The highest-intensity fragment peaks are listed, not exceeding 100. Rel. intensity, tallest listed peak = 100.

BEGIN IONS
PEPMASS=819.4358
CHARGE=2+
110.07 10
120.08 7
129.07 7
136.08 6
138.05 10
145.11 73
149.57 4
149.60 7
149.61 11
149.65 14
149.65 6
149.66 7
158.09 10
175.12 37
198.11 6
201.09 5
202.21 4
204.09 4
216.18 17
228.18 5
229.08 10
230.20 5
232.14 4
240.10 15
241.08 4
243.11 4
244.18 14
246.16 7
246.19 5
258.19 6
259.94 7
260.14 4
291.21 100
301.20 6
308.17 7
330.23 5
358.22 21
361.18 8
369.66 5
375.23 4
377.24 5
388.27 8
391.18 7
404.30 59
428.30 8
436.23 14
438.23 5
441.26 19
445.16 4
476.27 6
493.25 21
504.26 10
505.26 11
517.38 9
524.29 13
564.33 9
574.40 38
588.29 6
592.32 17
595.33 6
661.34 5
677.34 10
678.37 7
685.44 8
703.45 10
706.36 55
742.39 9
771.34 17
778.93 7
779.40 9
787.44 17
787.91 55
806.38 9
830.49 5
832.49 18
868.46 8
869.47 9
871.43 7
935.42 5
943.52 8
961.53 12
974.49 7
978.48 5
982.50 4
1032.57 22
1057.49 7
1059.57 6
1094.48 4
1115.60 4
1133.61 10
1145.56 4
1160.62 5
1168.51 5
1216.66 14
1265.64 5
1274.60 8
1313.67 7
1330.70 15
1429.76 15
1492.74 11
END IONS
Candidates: {"[iTRAQ4plex]-VNM[Oxidation]TAEEEGLLK[iTRAQ4plex]": "firm, 99%"}
PTMs: an iTRAQ 4-plex tag on the N-terminus, oxidation on M3 and an iTRAQ 4-plex tag on K12 | Molecular formula: C64[13C]6H120N16[15N]2O24S | Calculated monoisotopic mass: 1636.8586 Da | Error: -0.9 ppm | Bond coverage: 11 of 11 | Protein's organism: Mus musculus | Measured neutral mass: 1636.857 Da | Order not fixed by the main ion series: none
Explained peaks: whole tag at 145.11, a1 at 216.18, b1 at 244.18, y1 at 291.21, a2 at 330.23, b2 at 358.22, y2 at 404.30, b3-CH4SO at 441.26, internal EEEG at 445.16, b3 at 505.26, y3 at 517.38, y4 at 574.40, b4-H2O at 588.29, b5 at 677.34, y5-H2O at 685.44, y5 at 703.45, b6-CH4SO at 742.39, parent-CH4SO(2+) at 787.44, b6 at 806.38, y6 at 832.49, b7-CH4SO at 871.43, b7 at 935.42, y7-H2O at 943.52, y7 at 961.53, y8 at 1032.57, b9-CH4SO at 1057.49, y9-H2O at 1115.60, y9 at 1133.61, y10-CH4SO at 1216.66, y11-CH4SO at 1330.70

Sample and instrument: Sample origin: Mus musculus. The sample: material: sperm; itraq mix: Cmtm4 knockout and wild type. The proteins had been digested by trypsin. The instrument used was Q Exactive.